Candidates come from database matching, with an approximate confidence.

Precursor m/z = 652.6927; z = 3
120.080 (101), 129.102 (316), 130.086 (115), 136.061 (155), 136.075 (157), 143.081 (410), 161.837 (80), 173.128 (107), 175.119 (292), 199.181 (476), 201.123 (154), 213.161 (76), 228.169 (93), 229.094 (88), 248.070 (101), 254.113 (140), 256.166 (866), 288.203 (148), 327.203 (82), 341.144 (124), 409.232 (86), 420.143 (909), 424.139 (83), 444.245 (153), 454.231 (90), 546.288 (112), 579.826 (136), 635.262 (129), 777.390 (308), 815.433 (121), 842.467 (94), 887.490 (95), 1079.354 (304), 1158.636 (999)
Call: [Carbamyl]-VIAPSSSLPTSLTIHHPR
Certainty: 0.40
Other possibilities: none close
Measured neutral mass: 1955.056 Da
Matched peaks: 143.081 [b1], 173.128 [int. SL-CO], 175.119 [y1], 201.123 [int. SL], 228.169 [a2], 256.166 [b2], 327.203 [b3], 409.232 [y3], 546.288 [y4], 579.826 [y10++], 815.433 [y15++], 1158.636 [y10]

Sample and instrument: Material from Arabidopsis thaliana was analysed. Recorded for this sample: material: seedlings; genotype: expressing LTi6b-GFP; treatment: control bait LTi6b-GFP; time: 10 days old; extract: GFP-Trap immunoprecipitation, on-bead trypsin digest. Protease: trypsin. Instrument = Q Exactive; fragmentation = HCD.